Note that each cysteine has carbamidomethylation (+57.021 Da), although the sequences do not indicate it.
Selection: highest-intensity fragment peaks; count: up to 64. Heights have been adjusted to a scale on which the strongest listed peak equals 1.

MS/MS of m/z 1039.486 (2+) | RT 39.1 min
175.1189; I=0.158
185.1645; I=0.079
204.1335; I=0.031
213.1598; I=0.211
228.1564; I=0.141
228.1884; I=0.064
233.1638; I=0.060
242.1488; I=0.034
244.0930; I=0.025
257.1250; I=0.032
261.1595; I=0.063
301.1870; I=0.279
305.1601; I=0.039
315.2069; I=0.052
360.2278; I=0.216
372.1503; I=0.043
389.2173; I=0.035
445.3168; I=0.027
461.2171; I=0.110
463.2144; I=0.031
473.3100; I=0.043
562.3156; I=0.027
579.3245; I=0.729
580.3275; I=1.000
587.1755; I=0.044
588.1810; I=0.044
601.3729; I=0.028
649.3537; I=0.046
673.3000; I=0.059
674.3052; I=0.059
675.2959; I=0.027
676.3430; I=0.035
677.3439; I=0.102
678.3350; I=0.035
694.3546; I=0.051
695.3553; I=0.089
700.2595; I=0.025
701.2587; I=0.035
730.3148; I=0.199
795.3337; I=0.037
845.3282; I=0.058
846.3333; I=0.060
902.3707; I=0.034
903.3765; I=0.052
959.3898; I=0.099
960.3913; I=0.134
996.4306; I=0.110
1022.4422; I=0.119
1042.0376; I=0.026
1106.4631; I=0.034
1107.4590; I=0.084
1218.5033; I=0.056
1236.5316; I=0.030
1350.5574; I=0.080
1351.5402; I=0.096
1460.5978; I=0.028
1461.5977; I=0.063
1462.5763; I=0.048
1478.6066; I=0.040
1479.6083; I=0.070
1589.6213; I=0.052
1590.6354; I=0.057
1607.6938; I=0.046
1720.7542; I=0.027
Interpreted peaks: 185.1645 -> a2 | 204.1335 -> y2 | 213.1598 -> b2 | 301.1870 -> y3 | 360.2278 -> b3 | 372.1503 -> internal-QQD | 389.2173 -> internal-FLQ | 445.3168 -> a4 | 461.2171 -> y4 | 473.3100 -> b4 | 601.3729 -> b5 | 673.3000 -> y6 | 730.3148 -> y7 | 902.3707 -> y9 | 959.3898 -> y10 | 1106.4631 -> y11 | 1460.5978 -> y14-NH3
Hits:
#1 VLFLQQDQFGGN[+0.9840]GPDCPGK | 98%
PTMs: deamidation on N12
Molecular formula: C91H136N24O30S
Monoisotopic mass: 2076.9575 Da
Share of listed intensity explained: 26%
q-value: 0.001
Protein: Lactotransferrin (LTF, O77811)
Residues: 616-634
Residues whose order the peaks leave open: V1-L2, Q6-Q8, G11-N12, P14-D15, G18-K19

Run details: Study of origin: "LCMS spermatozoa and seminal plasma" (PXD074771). The sample was prepared from Equus caballus. Protease for the digest: trypsin. For these measurements the instrument was Q Exactive HF and fragmentation was done by HCD.